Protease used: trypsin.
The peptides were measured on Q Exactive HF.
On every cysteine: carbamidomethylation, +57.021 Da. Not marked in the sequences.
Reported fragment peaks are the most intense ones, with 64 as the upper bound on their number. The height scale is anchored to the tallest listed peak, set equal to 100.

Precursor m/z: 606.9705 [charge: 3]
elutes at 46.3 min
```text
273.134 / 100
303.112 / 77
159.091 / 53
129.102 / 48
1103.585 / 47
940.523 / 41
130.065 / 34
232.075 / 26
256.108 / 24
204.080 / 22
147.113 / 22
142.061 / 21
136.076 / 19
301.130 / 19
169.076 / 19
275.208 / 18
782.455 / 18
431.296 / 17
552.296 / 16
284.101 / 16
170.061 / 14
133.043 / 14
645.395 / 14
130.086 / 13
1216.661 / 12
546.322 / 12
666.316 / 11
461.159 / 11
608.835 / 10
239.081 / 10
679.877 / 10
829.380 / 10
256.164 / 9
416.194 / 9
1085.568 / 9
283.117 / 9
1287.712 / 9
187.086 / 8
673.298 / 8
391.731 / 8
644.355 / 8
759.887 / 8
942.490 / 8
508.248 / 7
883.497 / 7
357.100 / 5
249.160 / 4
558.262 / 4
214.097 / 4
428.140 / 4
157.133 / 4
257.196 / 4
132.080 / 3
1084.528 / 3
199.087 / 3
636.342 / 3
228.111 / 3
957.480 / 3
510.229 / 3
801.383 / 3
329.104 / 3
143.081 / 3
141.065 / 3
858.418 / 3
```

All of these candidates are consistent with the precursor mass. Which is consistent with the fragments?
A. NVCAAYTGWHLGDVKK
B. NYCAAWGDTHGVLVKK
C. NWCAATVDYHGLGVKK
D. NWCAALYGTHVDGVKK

NWCAALYGTHVDGVKK, listed as D. Matched b and y ions: 3 for A, 2 for B, 11 for C and 19 for D.

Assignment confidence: 0.98
What each peak is: 129.102 y1-H2O+; 130.086 y1-NH3+; 133.043 imm C(cam); 136.076 imm Y; 143.081 internal-AA; 147.113 y1+; 159.091 imm W; 204.080 internal-CA-CO; 232.075 internal-CA; 256.164 internal-AAL; 257.196 y2-H2O+; 273.134 a2+; 275.208 y2+; 283.117 b2-H2O+; 284.101 b2-NH3+; 301.130 b2+; 303.112 internal-CAA; 391.731 y7++; 416.194 internal-CAAL; 431.296 y4+; 461.159 b3+; 546.322 y5+; 552.296 y10++; 608.835 y11++; 644.355 y12++; 645.395 y6+; 679.877 y13++; 759.887 y14++; 782.455 y7+; 883.497 y8+; 940.523 y9+; 1085.568 y10-H2O+; 1103.585 y10+; 1216.661 y11+; 1287.712 y12+